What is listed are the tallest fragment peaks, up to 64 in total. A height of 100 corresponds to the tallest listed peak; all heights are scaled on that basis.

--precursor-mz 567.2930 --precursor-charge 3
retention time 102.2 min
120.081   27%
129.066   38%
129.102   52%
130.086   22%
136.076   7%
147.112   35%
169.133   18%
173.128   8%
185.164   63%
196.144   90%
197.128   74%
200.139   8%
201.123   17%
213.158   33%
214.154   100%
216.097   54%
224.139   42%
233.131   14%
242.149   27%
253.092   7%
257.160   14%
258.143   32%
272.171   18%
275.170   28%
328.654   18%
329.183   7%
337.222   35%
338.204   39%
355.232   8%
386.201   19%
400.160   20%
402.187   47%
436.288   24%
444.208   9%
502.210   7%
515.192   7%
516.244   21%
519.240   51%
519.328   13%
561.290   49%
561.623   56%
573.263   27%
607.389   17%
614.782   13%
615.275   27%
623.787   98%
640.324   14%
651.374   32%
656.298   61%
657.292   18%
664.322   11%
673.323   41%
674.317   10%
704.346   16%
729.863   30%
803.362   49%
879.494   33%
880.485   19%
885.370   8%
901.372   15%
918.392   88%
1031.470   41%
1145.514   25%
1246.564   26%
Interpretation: QILVTNLDFHDEQK (confident)
Chemical formula: C75H118N20O25; Calculated monoisotopic mass: 1698.8577 Da; Matched intensity: 82%; Bond coverage: 11 of 13; Taxon: Homo sapiens; Measured neutral mass: 1698.857 Da
Marked peaks: immonium F = 120.081, y1-H2O = 129.102, y1-NH3 = 130.086, y1 = 147.112, internal VT-CO = 173.128, internal LV-CO = 185.164, internal VT = 201.123, internal LV = 213.158, a2 = 214.154, internal TN = 216.097, b2-H2O = 224.139, b2 = 242.149, internal HD = 253.092, y2-H2O = 257.160, y2-NH3 = 258.143, y2 = 275.170, y5++ = 328.654, internal TNL = 329.183, b3-H2O = 337.222, b3-NH3 = 338.204, b3 = 355.232, y3-H2O = 386.201, internal DFH = 400.160, y6++ = 402.187, b4-H2O = 436.288, internal TNLD = 444.208, y4-NH3 = 502.210, y8++ = 516.244, y4 = 519.240, prec-H2O+++ = 561.290, prec-H2O+++ isotope = 561.623, y9++ = 573.263, y10-H2O++ = 614.782, y10-NH3++ = 615.275, y10++ = 623.787, b11-NH3++ = 640.324, b6-H2O = 651.374, y5 = 656.298, y11-H2O++ = 664.322, y11++ = 673.323, b12-H2O++ = 704.346, y12++ = 729.863, y6 = 803.362, b8-H2O = 879.494, y7-NH3 = 901.372, y7 = 918.392, y8 = 1031.470, y9 = 1145.514, y10 = 1246.564

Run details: The specimen is from Homo sapiens. The sample: strain: K562; treatment: none (nuclear proteome); extract: nuclear extract, FASP digest; method: label-free, SAX fractionation; fraction: SAX pH 6. Fragmented using HCD.